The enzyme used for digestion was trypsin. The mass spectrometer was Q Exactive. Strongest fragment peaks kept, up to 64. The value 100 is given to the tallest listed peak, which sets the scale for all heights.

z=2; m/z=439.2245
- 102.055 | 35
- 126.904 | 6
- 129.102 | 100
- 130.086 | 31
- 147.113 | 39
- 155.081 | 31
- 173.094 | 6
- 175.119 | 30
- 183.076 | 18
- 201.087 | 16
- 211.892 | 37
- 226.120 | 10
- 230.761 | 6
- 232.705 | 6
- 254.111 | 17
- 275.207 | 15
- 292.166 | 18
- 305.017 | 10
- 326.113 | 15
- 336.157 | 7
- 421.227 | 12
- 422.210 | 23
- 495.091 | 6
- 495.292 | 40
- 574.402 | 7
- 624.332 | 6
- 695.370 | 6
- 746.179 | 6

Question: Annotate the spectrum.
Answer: y1 (147.113), y2 (275.207), y4 (495.292), y5 (624.332), y6 (695.370), b2 (183.076), b3 (254.111), y1-H2O (129.102), y1-NH3 (130.086), a2 (155.081), a3 (226.120), imm. E (102.055)

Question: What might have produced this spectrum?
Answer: {"[-17.0265]-QAAEGYKK": "99%"}